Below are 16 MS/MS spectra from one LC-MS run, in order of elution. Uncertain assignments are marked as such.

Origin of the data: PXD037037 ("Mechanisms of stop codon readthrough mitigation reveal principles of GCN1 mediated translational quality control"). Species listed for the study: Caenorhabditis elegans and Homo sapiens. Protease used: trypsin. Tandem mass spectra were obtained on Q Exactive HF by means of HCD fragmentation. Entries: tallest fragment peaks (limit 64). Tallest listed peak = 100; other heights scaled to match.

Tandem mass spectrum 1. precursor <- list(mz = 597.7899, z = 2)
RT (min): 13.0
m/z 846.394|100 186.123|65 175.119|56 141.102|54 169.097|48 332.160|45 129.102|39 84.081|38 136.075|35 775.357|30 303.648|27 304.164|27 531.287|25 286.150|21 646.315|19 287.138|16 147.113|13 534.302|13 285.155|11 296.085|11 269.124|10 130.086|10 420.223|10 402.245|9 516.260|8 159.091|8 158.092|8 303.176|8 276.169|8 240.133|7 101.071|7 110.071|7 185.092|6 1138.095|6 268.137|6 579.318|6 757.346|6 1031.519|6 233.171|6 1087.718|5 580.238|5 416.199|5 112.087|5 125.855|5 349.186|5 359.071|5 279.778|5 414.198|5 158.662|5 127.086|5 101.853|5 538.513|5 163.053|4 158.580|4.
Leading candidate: YK[+57.0215]AEDEVQR (90%)
Peak labels: 101.07 imm(Q) | 112.09 imm(R-NH3) | 136.08 imm(Y) | 158.09 y1-NH3+ | 175.12 y1+ | 286.15 y2-NH3+ | 303.18 y2+ | 332.16 b2-NH3+ | 349.19 b2+ | 402.25 y3+ | 420.22 b3+ | 516.26 y8++ | 531.29 y4+ | 646.32 y5+ | 757.35 y6-H2O+ | 775.36 y6+ | 846.39 y7+ | 1031.52 y8+

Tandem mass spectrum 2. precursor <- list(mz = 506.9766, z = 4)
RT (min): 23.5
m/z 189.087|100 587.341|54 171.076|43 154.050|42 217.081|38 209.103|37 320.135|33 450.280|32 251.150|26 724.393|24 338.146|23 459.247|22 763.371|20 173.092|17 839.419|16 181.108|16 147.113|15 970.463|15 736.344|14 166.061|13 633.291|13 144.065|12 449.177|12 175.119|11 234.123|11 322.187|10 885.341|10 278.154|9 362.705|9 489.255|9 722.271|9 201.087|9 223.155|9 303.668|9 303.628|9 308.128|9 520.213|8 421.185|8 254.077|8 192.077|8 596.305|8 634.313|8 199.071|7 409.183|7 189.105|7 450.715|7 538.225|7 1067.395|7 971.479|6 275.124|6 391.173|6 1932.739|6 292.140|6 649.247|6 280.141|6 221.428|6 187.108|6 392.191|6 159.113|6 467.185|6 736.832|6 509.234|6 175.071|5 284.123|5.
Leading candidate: SEEAHAEDSVMDHHFRK (99%)
Peak labels: 147.11 y1+ | 189.09 a2+ | 199.07 b2-H2O+ | 217.08 b2+ | 280.14 internal AHA | 320.14 internal EAH-H2O | 338.15 internal EAH | 362.71 y5++ | 409.18 internal EAHA | 450.28 y3+ | 467.19 internal EEAH | 587.34 y4+ | 724.39 y5+ | 736.34 y12++ | 839.42 y6+ | 970.46 y7+

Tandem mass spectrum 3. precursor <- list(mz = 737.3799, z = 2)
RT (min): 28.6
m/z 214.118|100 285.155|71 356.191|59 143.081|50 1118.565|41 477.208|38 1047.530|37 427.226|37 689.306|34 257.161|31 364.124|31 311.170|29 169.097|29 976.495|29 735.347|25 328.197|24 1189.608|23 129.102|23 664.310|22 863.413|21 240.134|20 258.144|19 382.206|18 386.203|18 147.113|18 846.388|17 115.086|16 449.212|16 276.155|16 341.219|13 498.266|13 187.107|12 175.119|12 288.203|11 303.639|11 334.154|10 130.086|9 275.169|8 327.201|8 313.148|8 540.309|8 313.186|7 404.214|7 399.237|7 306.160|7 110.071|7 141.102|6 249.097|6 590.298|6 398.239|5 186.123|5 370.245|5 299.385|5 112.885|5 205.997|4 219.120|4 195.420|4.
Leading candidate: AAAAAAALQAK[+58.0055]SDEK (70%)
Peak labels: 115.09 a2+ | 129.10 y1-H2O+ | 130.09 y1-NH3+ | 143.08 b2+ | 147.11 y1+ | 186.12 a3+ | 214.12 b3+ | 257.16 a4+ | 258.14 y2-H2O+ | 276.16 y2+ | 285.16 b4+ | 313.19 internal ALQ | 327.20 internal AAAL | 328.20 a5+ | 356.19 b5+ | 386.20 internal QAK[+58.0055] | 399.24 a6+ | 427.23 b6+ | 498.27 b7+ | 664.31 y5+ | 735.35 y6+ | 846.39 y7-NH3+ | 863.41 y7+ | 976.50 y8+ | 1047.53 y9+ | 1118.57 y10+ | 1189.61 y11+

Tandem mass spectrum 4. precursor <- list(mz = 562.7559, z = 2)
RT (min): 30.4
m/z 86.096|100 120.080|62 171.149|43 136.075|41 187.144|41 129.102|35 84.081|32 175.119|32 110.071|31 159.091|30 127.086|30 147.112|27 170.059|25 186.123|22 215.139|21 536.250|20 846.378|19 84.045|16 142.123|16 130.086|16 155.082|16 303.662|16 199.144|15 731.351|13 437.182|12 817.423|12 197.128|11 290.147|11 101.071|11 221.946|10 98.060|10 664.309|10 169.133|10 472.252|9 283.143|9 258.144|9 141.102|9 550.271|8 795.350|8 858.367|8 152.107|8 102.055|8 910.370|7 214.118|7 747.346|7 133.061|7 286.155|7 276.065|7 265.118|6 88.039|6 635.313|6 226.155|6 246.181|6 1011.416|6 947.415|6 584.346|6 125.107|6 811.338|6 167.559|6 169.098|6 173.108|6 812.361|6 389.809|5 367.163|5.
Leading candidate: LTDC[+57.0215]VVM[+15.9949]RD (98%)
Peak labels: 86.10 imm(L/I) | 88.04 imm(D) | 187.14 a2+ | 197.13 b2-H2O+ | 215.14 b2+ | 290.15 y2+ | 437.18 y3+ | 472.25 y4-CH4SO+ | 536.25 y4+ | 635.31 y5+ | 731.35 y6-CH4SO+ | 795.35 y6+ | 846.38 y7-CH4SO+ | 910.37 y7+ | 1011.42 y8+

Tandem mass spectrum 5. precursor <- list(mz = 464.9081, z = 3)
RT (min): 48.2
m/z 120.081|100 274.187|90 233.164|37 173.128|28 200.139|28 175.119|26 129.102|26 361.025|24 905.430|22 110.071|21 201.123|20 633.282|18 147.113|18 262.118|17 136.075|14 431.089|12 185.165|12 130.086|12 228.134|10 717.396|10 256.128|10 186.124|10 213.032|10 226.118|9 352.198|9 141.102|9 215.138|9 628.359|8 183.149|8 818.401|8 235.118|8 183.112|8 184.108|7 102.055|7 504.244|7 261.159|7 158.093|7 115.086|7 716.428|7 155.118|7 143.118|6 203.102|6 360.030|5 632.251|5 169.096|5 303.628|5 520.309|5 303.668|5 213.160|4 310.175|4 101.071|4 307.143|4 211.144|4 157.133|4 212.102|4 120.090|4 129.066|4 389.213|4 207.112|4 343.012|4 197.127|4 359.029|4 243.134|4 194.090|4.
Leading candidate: LFNLSK[+57.0215]EDDVR (75%)
Peak labels: 102.06 imm(E) | 120.08 imm(F) | 158.09 y1-NH3+ | 173.13 internal LS-CO | 175.12 y1+ | 183.11 internal LS-H2O | 200.14 internal NL-CO | 201.12 internal LS | 228.13 internal NL | 233.16 a2+ | 261.16 b2+ | 262.12 internal FN | 274.19 y2+ | 389.21 y3+ | 504.24 y4+ | 633.28 y5+ | 818.40 y6+ | 905.43 y7+

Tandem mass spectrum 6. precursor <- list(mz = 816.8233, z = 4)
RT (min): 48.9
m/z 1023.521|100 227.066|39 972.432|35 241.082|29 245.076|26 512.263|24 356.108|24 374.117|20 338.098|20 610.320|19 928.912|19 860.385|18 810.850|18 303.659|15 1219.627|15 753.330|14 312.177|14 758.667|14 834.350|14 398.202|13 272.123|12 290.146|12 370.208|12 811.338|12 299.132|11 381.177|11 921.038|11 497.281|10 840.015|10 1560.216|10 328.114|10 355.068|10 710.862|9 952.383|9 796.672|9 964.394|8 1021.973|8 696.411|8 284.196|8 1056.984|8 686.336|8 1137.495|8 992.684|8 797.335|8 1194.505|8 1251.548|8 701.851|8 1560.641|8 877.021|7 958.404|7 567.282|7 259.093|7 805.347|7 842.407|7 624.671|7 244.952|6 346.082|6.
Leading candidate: EDEEDEEDDDVSHVDEEDC[+57.0215]LGVQREDR isolated at M+1 (90%)
Peak labels: 227.07 b2-H2O+ | 245.08 b2+ | 290.15 y2+ | 356.11 b3-H2O+ | 374.12 b3+ | 753.33 y12++ | 796.67 y20+++ | 810.85 y13++ | 842.41 y7-NH3+ | 860.39 y14++ | 921.04 y23+++ | 928.91 y15++ | 972.43 y16++ | 1021.97 y17++ | 1194.51 y20++

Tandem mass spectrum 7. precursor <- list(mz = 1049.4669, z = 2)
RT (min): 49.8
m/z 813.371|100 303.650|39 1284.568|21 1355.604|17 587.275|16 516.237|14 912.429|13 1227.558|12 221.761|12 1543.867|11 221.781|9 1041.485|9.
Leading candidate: GQEADLEAGGEEVPEAN[-17.0265]GSAGK (35%)
Peak labels: 516.24 y6+ | 587.28 y7+ | 813.37 y9+ | 912.43 y10+ | 1041.49 y11+ | 1227.56 y13+ | 1284.57 y14+ | 1355.60 y15+

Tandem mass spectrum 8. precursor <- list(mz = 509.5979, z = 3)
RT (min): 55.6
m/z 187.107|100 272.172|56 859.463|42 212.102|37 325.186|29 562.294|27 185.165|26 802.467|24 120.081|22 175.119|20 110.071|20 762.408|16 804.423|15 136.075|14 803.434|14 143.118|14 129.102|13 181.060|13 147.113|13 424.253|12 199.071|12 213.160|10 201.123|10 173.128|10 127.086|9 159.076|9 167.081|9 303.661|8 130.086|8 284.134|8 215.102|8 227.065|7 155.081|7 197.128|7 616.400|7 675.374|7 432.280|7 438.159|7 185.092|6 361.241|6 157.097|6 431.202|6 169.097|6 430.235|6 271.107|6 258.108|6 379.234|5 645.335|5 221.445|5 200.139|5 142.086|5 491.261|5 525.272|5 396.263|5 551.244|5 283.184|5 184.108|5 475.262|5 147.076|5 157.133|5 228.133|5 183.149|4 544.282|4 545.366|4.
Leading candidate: EDPNLVPSISNK[+58.0055]R (75%)
Peak labels: 175.12 y1+ | 227.07 b2-H2O+ | 430.24 y7++ | 438.16 b4-H2O+ | 475.26 y3+ | 544.28 y4-H2O+ | 551.24 b5-H2O+ | 562.29 y4+ | 675.37 y5+ | 762.41 y6+ | 859.46 y7+

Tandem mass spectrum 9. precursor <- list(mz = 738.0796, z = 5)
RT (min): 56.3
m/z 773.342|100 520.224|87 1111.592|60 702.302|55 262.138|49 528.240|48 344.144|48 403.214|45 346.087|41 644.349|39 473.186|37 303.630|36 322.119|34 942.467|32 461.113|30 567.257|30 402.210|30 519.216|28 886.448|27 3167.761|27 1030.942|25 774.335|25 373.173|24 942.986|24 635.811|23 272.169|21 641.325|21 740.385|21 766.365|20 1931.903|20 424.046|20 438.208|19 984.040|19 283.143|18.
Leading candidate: DLDEMDDDDDDDDVGDHDDDHPGM[+15.9949]EVVLHEDK isolated at M+3 (55%)
Peak labels: 262.14 y2+ | 344.14 b3+ | 346.09 internal DDD | 373.17 y3-H2O+ | 461.11 internal DDDD | 473.19 b4+ | 528.24 y4+ | 641.33 y5+ | 740.39 y6+ | 1030.94 y18++

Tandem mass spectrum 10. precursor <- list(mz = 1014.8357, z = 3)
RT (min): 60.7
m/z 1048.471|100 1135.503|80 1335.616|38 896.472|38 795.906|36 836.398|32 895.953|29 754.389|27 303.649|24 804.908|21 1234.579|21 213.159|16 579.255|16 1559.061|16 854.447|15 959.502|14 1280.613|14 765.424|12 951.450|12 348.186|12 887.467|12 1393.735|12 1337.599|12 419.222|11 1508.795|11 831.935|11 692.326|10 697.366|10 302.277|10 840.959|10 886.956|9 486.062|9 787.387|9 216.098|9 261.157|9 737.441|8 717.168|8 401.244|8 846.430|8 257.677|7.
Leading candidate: LK[+58.0055]TNHIGHTGYLNTVTVSPDGSLC[+57.0215]ASGGK (70%)
Peak labels: 216.10 internal TN | 261.16 y3+ | 348.19 y4+ | 401.24 b3+ | 419.22 y5+ | 579.26 y6+ | 692.33 y7+ | 697.37 b12++ | 754.39 b13++ | 765.42 b6+ | 795.91 b14-H2O++ | 804.91 b14++ | 836.40 y9+ | 854.45 b15++ | 895.95 b16-H2O++ | 896.47 b16-NH3++ | 959.50 b8+ | 1048.47 y11+ | 1135.50 y12+ | 1234.58 y13+ | 1280.61 b11+ | 1335.62 y14+ | 1393.74 b12+

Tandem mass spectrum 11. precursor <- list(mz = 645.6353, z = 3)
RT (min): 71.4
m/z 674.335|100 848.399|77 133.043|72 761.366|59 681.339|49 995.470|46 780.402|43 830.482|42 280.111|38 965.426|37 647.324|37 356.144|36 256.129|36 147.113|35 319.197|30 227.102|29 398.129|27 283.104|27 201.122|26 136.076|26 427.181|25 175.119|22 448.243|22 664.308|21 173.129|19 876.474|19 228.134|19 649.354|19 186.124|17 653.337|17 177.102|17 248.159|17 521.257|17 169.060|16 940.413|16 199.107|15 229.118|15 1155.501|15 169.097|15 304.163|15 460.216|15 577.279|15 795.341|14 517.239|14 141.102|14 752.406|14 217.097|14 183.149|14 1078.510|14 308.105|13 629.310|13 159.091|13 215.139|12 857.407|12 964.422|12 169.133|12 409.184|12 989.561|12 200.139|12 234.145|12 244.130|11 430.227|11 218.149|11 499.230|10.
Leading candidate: SK[+57.0215]GFGFVC[+57.0215]FSSPEEATK (50%); else [+57.0215]-SKGFGFVC[+57.0215]FSSPEEATK (25%)
Peak labels, assuming the first: 133.04 imm(C(cam)) | 147.11 y1+ | 248.16 y2+ | 256.13 b2-NH3+ | 304.16 internal GFV | 319.20 y3+ | 356.14 internal PEE | 409.18 internal GFGF | 427.18 internal PEEA | 430.23 y4-H2O+ | 448.24 y4+ | 460.22 b4-NH3+ | 517.24 b5-NH3+ | 577.28 y5+ | 653.34 a6+ | 664.31 b6-NH3+ | 674.34 y6+ | 681.34 b6+ | 752.41 a7+ | 761.37 y7+ | 780.40 b7+ | 848.40 y8+ | 995.47 y9+ | 1155.50 y10+

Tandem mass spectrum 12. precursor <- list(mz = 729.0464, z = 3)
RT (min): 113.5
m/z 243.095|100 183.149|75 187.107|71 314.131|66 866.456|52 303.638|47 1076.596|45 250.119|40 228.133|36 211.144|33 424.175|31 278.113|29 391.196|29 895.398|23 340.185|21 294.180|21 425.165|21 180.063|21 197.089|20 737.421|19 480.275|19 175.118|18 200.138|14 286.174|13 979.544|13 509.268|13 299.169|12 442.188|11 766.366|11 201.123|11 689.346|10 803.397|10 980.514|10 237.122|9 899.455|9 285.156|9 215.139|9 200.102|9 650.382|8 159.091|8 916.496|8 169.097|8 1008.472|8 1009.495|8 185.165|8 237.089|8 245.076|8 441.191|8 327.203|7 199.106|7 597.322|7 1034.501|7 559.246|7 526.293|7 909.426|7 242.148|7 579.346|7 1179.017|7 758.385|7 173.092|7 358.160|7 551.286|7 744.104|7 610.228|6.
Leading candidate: VK[+58.0055]TYTDELTPIESAVSVFK (70%)
Peak labels: 286.17 b2+ | 294.18 y2+ | 340.19 internal PIE | 358.16 internal DEL | 480.28 y4+ | 579.35 y5+ | 597.32 internal PIESAV | 650.38 y6+ | 737.42 y7+ | 766.37 b6+ | 866.46 y8+ | 895.40 b7+ | 979.54 y9+ | 1008.47 b8+ | 1034.50 y18-H2O++ | 1076.60 y10+

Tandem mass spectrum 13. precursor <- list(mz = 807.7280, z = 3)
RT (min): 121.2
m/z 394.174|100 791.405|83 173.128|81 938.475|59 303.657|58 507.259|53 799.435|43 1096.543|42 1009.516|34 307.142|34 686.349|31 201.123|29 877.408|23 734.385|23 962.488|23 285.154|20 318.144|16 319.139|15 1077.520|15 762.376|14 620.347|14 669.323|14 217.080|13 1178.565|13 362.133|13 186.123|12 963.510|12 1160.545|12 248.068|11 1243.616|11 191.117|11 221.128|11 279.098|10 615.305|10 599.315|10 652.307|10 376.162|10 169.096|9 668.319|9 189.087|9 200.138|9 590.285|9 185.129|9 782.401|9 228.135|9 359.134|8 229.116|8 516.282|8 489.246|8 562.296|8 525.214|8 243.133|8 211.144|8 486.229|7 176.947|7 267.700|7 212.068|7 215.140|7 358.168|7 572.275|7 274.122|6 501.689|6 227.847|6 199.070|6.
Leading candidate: SIDNK[+57.0215]ALYDTFSAFGNILSC[+57.0215]K (75%)
Peak labels: 173.13 a2+ | 185.13 internal AL | 189.09 internal DT-CO | 199.07 internal DT-H2O | 200.14 internal NI-CO | 201.12 b2+ | 217.08 internal DT | 228.14 internal NI | 229.12 internal ID | 248.07 internal SC[+57.0215] | 279.10 internal YD | 285.15 internal GNI | 307.14 y2+ | 319.14 internal FGN | 376.16 y3-H2O+ | 394.17 y3+ | 486.23 internal DNK[+57.0215]A | 489.25 y4-H2O+ | 507.26 y4+ | 615.31 b5+ | 620.35 y5+ | 669.32 b6-NH3+ | 686.35 b6+ | 734.39 y6+ | 782.40 b7-NH3+ | 791.41 y7+ | 799.44 b7+ | 938.48 y8+ | 962.49 b8+ | 1009.52 y9+ | 1077.52 b9+ | 1096.54 y10+ | 1160.55 b10-H2O+ | 1178.57 b10+ | 1243.62 y11+

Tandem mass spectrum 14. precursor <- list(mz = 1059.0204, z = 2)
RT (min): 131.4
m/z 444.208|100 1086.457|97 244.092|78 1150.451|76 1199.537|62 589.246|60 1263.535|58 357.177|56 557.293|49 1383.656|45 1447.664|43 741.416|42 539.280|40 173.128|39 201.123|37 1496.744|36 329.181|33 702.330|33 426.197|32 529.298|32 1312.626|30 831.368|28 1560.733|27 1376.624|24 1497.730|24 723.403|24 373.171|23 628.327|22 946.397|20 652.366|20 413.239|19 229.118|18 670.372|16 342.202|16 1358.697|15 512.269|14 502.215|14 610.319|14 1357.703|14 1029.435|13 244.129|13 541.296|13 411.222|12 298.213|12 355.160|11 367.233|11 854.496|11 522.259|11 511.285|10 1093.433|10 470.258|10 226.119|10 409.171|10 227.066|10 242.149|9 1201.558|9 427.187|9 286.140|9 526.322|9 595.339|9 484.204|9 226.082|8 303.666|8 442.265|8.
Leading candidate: SLQDIIAILGM[+15.9949]DELSEED[-18.0106]K (90%)
Peak labels: 173.13 a2+ | 201.12 b2+ | 226.12 y2-H2O+ | 227.07 internal ED[-18.0106] | 229.12 internal DI | 242.15 internal LQ | 244.09 internal QD | 244.13 y2+ | 298.21 internal IIA | 329.18 b3+ | 342.20 internal DII | 355.16 y3-H2O+ | 357.18 internal LQD | 373.17 y3+ | 413.24 internal DIIA | 426.20 b4-H2O+ | 427.19 b4-NH3+ | 444.21 b4+ | 470.26 internal LQDI | 484.20 y4-H2O+ | 502.22 y4+ | 529.30 a5+ | 539.28 b5-H2O+ | 557.29 b5+ | 589.25 y5+ | 652.37 b6-H2O+ | 670.37 b6+ | 702.33 y6+ | 723.40 b7-H2O+ | 741.42 b7+ | 831.37 y7+ | 854.50 b8+ | 946.40 y8+ | 1029.44 y9-CH4SO+ | 1086.46 y10-CH4SO+ | 1093.43 y9+ | 1150.45 y10+ | 1199.54 y11-CH4SO+ | 1263.54 y11+ | 1312.63 y12-CH4SO+ | 1376.62 y12+ | 1383.66 y13-CH4SO+ | 1447.66 y13+ | 1496.74 y14-CH4SO+ | 1560.73 y14+

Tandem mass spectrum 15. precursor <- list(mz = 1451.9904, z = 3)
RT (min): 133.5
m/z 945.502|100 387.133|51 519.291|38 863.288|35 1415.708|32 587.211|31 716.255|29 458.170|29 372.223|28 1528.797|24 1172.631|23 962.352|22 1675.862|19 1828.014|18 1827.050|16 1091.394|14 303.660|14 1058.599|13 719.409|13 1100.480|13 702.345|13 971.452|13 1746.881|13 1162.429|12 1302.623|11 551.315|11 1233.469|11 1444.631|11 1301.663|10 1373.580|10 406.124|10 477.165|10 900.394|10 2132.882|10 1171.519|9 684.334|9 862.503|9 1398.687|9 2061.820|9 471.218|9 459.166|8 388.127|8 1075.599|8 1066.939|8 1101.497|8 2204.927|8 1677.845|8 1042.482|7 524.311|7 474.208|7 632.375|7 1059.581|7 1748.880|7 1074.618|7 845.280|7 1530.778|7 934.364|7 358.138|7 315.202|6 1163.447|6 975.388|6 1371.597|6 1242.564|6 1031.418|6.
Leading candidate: QQM[+15.9949]AEEMVEAAGEDERELAAEMAAAFLNENLPESIFGAPK isolated at M+1 (45%); else Q[+0.9840]QM[+15.9949]AEEMVEAAGEDERELAAEMAAAFLNENLPESIFGAPK (40%)
Peak labels, assuming the first: 315.20 y3+ | 358.14 internal NEN | 372.22 y4+ | 387.13 b3-NH3+ | 458.17 b4-NH3+ | 471.22 internal LNEN | 477.17 internal M[+15.9949]AEE | 519.29 y5+ | 587.21 b5-NH3+ | 632.38 y6+ | 716.26 b6-NH3+ | 719.41 y7+ | 945.50 y9+ | 975.39 b17++ | 1058.60 y10+ | 1172.63 y11+ | 1301.66 y12+ | 1398.69 y13-NH3+ | 1415.71 y13+ | 1528.80 y14+ | 1675.86 y15+ | 1746.88 y16+ | 2204.93 b20+

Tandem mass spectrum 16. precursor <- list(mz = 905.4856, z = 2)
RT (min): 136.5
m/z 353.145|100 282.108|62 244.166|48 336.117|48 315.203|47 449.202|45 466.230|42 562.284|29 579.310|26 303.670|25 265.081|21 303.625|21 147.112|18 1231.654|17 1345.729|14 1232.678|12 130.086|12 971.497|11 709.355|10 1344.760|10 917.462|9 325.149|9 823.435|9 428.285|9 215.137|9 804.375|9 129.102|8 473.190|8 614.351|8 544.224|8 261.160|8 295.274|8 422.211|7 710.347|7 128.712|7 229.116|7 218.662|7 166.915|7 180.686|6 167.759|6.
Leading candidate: N[-17.0265]SPAILFIDEIDAIAPK (70%)
Peak labels: 129.10 y1-H2O+ | 130.09 y1-NH3+ | 147.11 y1+ | 229.12 internal ID | 244.17 y2+ | 261.16 internal LF | 265.08 b3-NH3+ | 282.11 b3+ | 315.20 y3+ | 325.15 a4+ | 336.12 b4-NH3+ | 353.15 b4+ | 428.29 y4+ | 449.20 b5-NH3+ | 466.23 b5+ | 473.19 internal DEID | 562.28 b6-NH3+ | 579.31 b6+ | 614.35 y6+ | 709.36 b7-NH3+ | 971.50 y9+ | 1231.65 y11+ | 1344.76 y12+